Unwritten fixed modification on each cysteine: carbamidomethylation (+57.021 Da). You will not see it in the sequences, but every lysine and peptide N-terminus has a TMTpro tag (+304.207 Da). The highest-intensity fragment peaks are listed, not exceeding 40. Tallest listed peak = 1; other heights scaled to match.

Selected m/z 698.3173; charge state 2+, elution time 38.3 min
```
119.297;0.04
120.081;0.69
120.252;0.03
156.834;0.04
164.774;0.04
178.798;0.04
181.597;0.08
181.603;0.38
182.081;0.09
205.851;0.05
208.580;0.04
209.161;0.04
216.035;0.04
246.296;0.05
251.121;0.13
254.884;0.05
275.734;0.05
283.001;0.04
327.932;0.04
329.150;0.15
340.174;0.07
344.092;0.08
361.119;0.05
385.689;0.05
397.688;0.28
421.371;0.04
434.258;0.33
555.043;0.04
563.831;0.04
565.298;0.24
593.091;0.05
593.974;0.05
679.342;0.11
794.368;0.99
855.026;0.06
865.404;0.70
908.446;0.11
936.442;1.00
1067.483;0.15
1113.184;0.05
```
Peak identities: 182.081 y1; 329.150 y2; 434.258 b1; 565.298 b2; 679.342 b3; 794.368 b4; 865.404 b5; 936.442 b6; 1067.483 b7; 908.446 a6; 361.119 int MND; 120.081 Imm-F
Call: EMNDAAMFY
Chance of being right: 0.99
Mods: only the fixed ones | Precursor error: +2.1 ppm | Explained intensity: 70% | Backbone bonds with an ion: 8 of 8 | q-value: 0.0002 | Protein match: Adenylyl cyclase-associated protein 1 (Cap1, P40124) | Position in protein: 155-163 | Species: Mus musculus | Observed mass: 1394.620 Da | Cleavage: one end was not made by the enzyme | Order taken from the database: none

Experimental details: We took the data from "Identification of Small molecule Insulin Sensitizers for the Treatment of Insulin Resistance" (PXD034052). Sample source (organism): Mus musculus. Reduction, alkylation, SP3 cleanup, trypsin/Lys-C digestion, TMTpro-16plex labelling, pooling, basic pH reverse-phase fractionation (24 fractions, 12 analysed), stage-tip desalting, LC-MS/MS on Orbitrap Eclipse. Sample details: multiplex: pooled TMTpro-16plex channels of mixed experimental conditions. enzyme=trypsin. Fragmentation by HCD; spectra measured on Orbitrap Eclipse.